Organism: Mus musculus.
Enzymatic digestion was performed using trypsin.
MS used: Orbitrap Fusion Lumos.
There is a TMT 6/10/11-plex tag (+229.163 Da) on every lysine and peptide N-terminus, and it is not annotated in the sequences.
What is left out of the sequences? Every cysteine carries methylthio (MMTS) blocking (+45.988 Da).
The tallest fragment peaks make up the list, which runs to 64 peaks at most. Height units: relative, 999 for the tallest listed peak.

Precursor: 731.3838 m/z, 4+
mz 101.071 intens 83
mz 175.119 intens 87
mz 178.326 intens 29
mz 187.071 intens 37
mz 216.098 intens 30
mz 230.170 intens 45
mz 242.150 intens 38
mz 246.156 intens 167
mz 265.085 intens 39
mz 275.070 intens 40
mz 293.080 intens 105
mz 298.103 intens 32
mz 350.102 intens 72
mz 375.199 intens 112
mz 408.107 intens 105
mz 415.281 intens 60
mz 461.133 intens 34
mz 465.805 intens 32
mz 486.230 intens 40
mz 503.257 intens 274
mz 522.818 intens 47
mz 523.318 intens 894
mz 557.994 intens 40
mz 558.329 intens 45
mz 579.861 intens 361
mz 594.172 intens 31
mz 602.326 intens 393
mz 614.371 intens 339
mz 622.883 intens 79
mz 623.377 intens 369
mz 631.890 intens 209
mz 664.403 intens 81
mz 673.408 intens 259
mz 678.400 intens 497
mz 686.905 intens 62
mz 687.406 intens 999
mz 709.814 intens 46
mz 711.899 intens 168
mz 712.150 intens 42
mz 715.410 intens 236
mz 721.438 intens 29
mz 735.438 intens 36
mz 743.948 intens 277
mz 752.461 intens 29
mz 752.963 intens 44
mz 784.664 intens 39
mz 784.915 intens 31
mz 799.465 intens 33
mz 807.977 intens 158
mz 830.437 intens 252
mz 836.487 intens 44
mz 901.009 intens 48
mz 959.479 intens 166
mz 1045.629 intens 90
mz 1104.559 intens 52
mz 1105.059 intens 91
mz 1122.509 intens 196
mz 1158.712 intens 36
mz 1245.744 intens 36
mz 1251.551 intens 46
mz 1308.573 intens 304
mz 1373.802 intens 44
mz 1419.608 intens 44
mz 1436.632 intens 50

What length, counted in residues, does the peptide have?
It has 21 residues.

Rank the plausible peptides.
KLETDISQIQGEM[Dioxidation]EDIVQEAR - fairly confident, 90%

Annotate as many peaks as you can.
ion	m/z
b8++	687.406
b5++	523.318
b8-H2O++	678.400
y5+	602.326
b7++	623.377
b6++	579.861
b7-H2O++	614.371
y11+	1308.573
b9++	743.948
y4+	503.257
y7+	830.437
y6+	715.410
y9+	1122.509
y2+	246.156
y8+	959.479
b10++	807.977
y3+	375.199
M[Dioxidation]ED internal	408.107
EM[Dioxidation] internal	293.080
b15++ iso1	1105.059
b5+	1045.629
y1+	175.119
imm(Q)	101.071
GEM[Dioxidation] internal	350.102
b3++	415.281
b15++	1104.559
y12+	1436.632
b12++	901.009
y12-H2O++	709.814
y10+	1251.551
tag ion	230.170
b11++	836.487
b8+	1373.802
y12-NH3+	1419.608
EM[Dioxidation]-H2O internal	275.070
y4-NH3+	486.230
EM[Dioxidation]-CO internal	265.085
QI internal	242.150
GE internal	187.071
b7+	1245.744
b6+	1158.712
b9-NH3++	735.438
b10-NH3++	799.465
b4++	465.805
SQ internal	216.098